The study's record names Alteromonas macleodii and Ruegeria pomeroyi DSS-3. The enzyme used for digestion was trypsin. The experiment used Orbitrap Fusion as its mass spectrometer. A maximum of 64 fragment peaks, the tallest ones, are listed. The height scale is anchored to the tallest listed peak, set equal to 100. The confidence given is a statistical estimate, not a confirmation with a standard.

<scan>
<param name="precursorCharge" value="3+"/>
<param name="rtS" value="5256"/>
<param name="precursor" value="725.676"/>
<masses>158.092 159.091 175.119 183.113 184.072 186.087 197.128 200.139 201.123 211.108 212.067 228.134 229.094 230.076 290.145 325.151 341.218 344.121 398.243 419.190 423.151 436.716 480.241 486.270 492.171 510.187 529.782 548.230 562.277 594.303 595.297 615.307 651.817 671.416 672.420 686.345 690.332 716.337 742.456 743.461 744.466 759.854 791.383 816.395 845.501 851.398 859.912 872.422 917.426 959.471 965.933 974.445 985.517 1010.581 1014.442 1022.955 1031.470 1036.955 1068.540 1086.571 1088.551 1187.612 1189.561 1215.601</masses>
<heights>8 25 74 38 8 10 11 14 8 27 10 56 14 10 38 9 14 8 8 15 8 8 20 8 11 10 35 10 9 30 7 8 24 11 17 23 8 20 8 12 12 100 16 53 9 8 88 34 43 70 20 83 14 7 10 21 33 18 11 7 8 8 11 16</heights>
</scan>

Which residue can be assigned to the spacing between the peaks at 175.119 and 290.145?
The interval measures 115.026 and matches aspartate (D), residue mass 115.027.

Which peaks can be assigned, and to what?
158.092 y1-NH3, 175.119 y1, 183.113 int SL-H2O, 200.139 a2, 201.123 int SL, 211.108 b2-NH3, 228.134 b2, 229.094 int NN, 230.076 int ND, 290.145 y2, 325.151 b3-NH3, 344.121 int NND, 419.190 y3, 529.782 y8(2+), 548.230 y4, 594.303 y9(2+), 651.817 y10(2+), 716.337 y11(2+), 759.854 y12(2+), 816.395 y13(2+), 851.398 y14-NH3(2+), 859.912 y14(2+), 917.426 y15(2+), 965.933 y16-NH3(2+), 974.445 y16(2+), 1022.955 y17-NH3(2+), 1031.470 y17(2+)

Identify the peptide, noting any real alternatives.
LNNDSLSEDEIRQIEEDR
Conf.: secure
Apparently also in the isolation window: TRIDEAWLTEPATQQVC[+57.0215]R [z=3] - 486.270 b4, 562.277 y4, 615.307 b5, 686.345 b6, 690.332 y5, 791.383 y6, 872.422 b7, 959.471 y8, 1189.561 y10, 1215.601 b10